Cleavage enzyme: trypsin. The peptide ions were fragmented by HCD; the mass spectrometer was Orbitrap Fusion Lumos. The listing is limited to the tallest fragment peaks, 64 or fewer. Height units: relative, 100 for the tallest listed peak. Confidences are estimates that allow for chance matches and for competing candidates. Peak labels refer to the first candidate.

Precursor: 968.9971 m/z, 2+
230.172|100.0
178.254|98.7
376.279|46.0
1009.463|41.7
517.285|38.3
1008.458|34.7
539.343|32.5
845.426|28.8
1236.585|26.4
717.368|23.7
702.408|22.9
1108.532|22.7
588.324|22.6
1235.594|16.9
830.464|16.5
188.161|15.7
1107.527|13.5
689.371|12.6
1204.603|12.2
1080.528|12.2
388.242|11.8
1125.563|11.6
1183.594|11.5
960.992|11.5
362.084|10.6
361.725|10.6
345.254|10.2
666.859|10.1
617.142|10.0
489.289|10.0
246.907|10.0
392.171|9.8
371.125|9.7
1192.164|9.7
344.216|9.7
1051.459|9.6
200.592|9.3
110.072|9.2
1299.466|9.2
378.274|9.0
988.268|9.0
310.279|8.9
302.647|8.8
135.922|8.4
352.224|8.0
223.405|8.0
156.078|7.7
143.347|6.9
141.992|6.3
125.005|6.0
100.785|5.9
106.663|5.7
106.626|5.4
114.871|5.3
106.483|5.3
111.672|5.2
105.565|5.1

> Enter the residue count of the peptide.
The peptide has 12 residues.

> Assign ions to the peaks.
y(1)+ +K[TMT6plex]: 376.279
y(2)+ +Y: 539.343
y(3)+ +Y: 702.408
y(4)+ +Q: 830.464
b(2)+ +[TMT6plex]-GT: 388.242
b(3)+ +E: 517.285
b(4)+ +A: 588.324
b(5)+ +E: 717.368
b(6)+ +Q: 845.426
b(7)+ +M[Dioxidation]: 1008.458
b(8)+ +V: 1107.527
b(9)+ +Q: 1235.594
a(3)+: 489.289
a(5)+: 689.371
intact tag: 230.172
b(7)+ iso1: 1009.463

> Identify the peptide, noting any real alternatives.
[TMT6plex]-GTEAEQM[Dioxidation]VQYYK[TMT6plex]
Confidence: highly likely
Could also be: none close

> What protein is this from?
Methylenetetrahydrofolate reductase (Dhaf_0077, B8FY41), residues 173 to 184.